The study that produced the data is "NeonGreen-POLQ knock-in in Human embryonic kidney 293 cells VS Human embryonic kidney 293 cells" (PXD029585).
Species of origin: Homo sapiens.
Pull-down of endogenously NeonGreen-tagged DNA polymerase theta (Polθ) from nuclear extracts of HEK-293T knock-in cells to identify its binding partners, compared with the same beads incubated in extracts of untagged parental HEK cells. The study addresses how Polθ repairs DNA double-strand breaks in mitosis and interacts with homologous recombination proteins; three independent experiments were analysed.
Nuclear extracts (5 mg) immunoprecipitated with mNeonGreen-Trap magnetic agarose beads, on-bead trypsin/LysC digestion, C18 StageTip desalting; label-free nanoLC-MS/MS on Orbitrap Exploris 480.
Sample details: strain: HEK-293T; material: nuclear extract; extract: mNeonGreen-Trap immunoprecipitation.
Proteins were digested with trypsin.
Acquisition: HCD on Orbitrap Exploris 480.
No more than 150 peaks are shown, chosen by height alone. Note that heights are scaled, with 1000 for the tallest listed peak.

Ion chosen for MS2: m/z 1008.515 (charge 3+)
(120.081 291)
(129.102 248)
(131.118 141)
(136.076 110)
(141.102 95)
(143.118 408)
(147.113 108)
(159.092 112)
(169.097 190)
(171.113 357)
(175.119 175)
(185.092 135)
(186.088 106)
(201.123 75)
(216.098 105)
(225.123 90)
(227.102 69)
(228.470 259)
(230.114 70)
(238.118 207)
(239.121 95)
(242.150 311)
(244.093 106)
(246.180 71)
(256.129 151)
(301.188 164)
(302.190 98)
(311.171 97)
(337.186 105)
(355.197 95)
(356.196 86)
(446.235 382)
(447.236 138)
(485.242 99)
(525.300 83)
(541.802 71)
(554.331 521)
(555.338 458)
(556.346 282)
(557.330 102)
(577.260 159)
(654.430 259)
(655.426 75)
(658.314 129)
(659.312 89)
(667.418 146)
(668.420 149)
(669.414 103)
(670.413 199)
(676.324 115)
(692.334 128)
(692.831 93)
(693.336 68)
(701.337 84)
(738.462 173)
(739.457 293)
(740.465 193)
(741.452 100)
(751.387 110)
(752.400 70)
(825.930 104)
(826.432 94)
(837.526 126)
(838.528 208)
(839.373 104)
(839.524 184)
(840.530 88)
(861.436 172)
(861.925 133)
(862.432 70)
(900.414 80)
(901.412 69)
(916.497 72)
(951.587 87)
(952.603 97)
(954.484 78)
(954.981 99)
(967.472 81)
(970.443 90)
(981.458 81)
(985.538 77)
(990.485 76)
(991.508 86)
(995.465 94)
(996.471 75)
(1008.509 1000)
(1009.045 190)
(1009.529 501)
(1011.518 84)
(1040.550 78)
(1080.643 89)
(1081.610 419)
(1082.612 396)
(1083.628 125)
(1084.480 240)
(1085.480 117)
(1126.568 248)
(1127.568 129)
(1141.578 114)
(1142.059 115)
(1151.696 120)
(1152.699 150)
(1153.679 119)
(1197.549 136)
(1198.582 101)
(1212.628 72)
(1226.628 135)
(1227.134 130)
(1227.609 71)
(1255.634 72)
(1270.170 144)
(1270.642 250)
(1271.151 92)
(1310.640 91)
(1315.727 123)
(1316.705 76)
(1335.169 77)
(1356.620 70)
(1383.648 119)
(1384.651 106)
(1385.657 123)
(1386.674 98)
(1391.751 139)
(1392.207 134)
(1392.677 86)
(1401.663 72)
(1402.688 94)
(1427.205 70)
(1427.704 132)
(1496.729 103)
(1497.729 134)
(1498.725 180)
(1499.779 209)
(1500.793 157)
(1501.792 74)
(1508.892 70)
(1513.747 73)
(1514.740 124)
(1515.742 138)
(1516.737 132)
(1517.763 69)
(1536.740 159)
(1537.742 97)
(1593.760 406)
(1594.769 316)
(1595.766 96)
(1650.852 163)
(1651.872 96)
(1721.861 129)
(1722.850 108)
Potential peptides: {"AVANESGLNFISVKGPELLNMYVGESER": "90%"}
Monoisotopic mass: 3022.5070 Da; Matched intensity: 29%; Bonds covered: 18 of 27; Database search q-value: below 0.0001; Species: Homo sapiens; Measured neutral mass: 3022.523 Da; Order taken from the database: A1-V2, G7-L8, N9-I11, S12-V13, P16-E17, G24-E27
Peak assignments: prec+++ = 1008.509; a_2+ = 143.118; y_14+ = 1593.760; b_2+ = 171.113; y_14+ isotope = 1594.769; b_3+ = 242.150; immonium F = 120.081; y_9+ = 1084.480; y_1+ = 175.119; y_15++ = 861.436; y_5+ = 577.260; y_13+ = 1536.740; y_23++ = 1270.170; y_10+ = 1197.549; y_22++ = 1226.628; y_26++ isotope = 1427.704; y_22++ isotope = 1227.134; y_15+ = 1721.861; y_6-H2O+ = 658.314; y_9+ isotope = 1085.480; y_6+ = 676.324; y_20++ = 1141.578; immonium Y = 136.076; y_7+ = 839.373; y_17++ isotope = 954.981; b_5+ = 485.242; y_13+ isotope = 1537.742; y_14+ 2nd isotope = 1595.766; y_11+ = 1310.640; y_8+ = 970.443; y_6-H2O+ isotope = 659.312; b_4+ = 356.196; y_17++ = 954.484; y_26++ = 1427.205